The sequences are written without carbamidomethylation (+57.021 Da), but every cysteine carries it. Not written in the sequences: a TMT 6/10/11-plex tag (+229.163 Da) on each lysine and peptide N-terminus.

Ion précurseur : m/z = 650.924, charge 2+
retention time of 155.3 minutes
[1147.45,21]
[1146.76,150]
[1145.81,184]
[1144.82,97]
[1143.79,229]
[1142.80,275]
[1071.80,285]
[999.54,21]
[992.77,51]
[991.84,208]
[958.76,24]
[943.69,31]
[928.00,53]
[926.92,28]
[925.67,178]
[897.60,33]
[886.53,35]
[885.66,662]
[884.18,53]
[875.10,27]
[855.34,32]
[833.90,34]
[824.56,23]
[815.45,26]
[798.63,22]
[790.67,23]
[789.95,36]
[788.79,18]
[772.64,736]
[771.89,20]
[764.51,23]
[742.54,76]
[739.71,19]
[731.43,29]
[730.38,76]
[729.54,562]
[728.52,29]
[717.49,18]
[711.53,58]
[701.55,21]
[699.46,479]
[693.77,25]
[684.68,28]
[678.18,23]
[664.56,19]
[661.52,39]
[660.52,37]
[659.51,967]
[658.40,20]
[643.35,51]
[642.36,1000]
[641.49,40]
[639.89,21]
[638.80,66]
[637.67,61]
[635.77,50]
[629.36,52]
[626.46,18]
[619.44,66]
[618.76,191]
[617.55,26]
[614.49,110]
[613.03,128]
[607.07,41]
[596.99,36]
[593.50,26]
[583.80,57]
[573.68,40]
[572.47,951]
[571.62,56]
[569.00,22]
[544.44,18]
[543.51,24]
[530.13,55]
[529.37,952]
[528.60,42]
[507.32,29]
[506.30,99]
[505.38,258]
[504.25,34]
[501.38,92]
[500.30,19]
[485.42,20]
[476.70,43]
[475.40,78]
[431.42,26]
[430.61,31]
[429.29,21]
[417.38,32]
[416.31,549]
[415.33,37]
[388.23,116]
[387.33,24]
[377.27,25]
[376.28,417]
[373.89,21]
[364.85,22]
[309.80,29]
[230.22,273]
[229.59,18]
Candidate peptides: {"WLISPVK": 0.99}
Calculated monoisotopic mass: 1299.8320 Da
Bonds covered: 6 of 6
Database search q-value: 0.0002
Source protein: Holliday junction recognition protein (HJURP, Q8NCD3)
Residues: 409-415
Protein's organism: Homo sapiens
Precursor neutral mass: 1299.833 Da
Residues whose order the peaks leave open: none
Annotation: 376.28 -> y1, 377.27 -> y1 iso1, 388.23 -> a1, 416.31 -> b1, 417.38 -> b1 iso1, 475.40 -> y2, 501.38 -> a2, 529.37 -> b2, 572.47 -> y3, 614.49 -> a3, 641.49 -> y4-H2O, 659.51 -> y4, 660.52 -> y4 iso1, 701.55 -> a4, 711.53 -> b4-H2O, 729.54 -> b4, 730.38 -> b4 iso1, 772.64 -> y5, 885.66 -> y6, 886.53 -> y6 iso1, 897.60 -> a6, 925.67 -> b6

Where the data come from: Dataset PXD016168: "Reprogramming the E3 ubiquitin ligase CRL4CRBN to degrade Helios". Material from Homo sapiens was analysed. The sample: run type: fraction series; strain: Jurkat; material: cells; health: T-cell acute lymphoblastic leukemia cell line; time: 4 hours; tmt channels: vehicle (DMSO) x3, ALV1 1 µM, ALV2 1 µM; fraction: 18. Proteins were subjected to digestion with trypsin. Fragmentation: CID; instrument: Orbitrap Fusion Lumos. The fragment scans are low resolution (about ±0.5 m/z).